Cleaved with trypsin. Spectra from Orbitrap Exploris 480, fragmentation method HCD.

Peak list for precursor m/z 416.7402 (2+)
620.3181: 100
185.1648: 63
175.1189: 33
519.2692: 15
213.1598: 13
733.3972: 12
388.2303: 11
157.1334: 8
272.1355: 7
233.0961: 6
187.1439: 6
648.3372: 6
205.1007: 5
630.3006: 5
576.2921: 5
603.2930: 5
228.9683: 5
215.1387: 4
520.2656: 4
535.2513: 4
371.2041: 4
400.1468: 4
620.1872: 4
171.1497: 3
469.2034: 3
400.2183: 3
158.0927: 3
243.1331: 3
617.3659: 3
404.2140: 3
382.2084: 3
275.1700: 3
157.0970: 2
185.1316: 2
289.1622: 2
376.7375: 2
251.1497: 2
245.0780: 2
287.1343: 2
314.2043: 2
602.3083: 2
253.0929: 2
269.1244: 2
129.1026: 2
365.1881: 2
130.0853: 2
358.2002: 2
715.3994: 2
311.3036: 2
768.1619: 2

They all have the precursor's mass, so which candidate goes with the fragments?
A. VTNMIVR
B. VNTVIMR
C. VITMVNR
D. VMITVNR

VITMVNR, labeled C.

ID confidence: secure, 99%
Labelled peaks: y1-17 = 158.0927, y1 = 175.1189, a2 = 185.1648, int IT-28 = 187.1439, int TM-28 = 205.1007, b2 = 213.1598, int IT = 215.1387, int TM = 233.0961, y2-17 = 272.1355, y2 = 289.1622, b3 = 314.2043, y6-18^2 = 358.2002, y3-17 = 371.2041, y3 = 388.2303, y4 = 519.2692, y5-18 = 602.3083, y5-17 = 603.2930, y5 = 620.3181, y6 = 733.3972